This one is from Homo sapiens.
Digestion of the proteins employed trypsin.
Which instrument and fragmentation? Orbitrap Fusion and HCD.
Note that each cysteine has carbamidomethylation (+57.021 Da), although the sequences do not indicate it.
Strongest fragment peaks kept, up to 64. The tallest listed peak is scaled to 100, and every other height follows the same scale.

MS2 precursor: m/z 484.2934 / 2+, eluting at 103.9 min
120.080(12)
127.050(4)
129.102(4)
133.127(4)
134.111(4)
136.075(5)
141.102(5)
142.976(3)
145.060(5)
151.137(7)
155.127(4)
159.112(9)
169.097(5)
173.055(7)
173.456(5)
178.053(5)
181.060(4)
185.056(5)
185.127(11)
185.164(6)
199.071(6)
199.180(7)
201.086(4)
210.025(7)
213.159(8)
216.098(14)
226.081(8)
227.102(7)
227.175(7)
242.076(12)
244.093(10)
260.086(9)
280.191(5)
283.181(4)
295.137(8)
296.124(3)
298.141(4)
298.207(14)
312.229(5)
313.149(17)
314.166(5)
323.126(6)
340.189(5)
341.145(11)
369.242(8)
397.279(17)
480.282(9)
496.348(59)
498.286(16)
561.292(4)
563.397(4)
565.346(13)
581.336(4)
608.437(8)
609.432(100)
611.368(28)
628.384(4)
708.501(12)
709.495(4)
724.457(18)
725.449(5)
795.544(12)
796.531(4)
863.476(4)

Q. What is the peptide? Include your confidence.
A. GDSVIVVLR[+10.0083]
Match confidence: 99%

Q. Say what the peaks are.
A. y1 at 185.127, y2 at 298.207, y3 at 397.279, y4 at 496.348, y5 at 609.432, y6 at 708.501, b2 at 173.055, b3 at 260.086, b3-H2O at 242.076, b4-H2O at 341.145, a2 at 145.060, VI-CO internal at 185.164, VI internal at 213.159, VIV internal at 312.229

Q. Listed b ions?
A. b2 and b3.

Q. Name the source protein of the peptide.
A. Small nuclear ribonucleoprotein Sm D2 (SNRPD2, P62316), residues 103 to 111.